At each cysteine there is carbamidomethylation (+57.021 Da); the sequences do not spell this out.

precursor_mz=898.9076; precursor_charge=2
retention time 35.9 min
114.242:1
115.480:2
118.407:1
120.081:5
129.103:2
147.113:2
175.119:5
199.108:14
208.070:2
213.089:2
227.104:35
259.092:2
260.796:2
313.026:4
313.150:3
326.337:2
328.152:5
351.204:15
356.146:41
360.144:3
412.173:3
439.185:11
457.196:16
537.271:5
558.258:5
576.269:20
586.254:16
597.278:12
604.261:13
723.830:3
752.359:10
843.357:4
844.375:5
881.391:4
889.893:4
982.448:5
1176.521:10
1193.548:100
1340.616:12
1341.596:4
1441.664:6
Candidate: PEETFPNTETNGEFGK
Certainty: 0.99
Matched intensity: 88%
Bonds covered: 9 of 15
Stretches of unproven order: P1-E2, P6-N7, T8-E9, T10-N11, G12-E13, F14-G15
Peak labels: y_11 at 1193.548 | b_3 at 356.146 | b_2 at 227.104 | a_5 at 576.269 | b_4 at 457.196 | b_5-H2O at 586.254 | y_3 at 351.204 | a_2 at 199.108 | b_5 at 604.261 | y_11^2+ at 597.278 | y_12 at 1340.616 | b_4-H2O at 439.185 | y_11-NH3 at 1176.521 | y_7 at 752.359 | y_13 at 1441.664 | y_5 at 537.271 | y_9 at 982.448 | a_3 at 328.152 | Imm-F at 120.081 | precursor-H2O^2+ at 889.893 | internal EET at 360.144 | internal PNT at 313.150 | internal EE at 259.092 | y_1 at 147.113 | y_1-H2O at 129.103

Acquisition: This sample is of Homo sapiens origin. MS/MS fragmentation: HCD.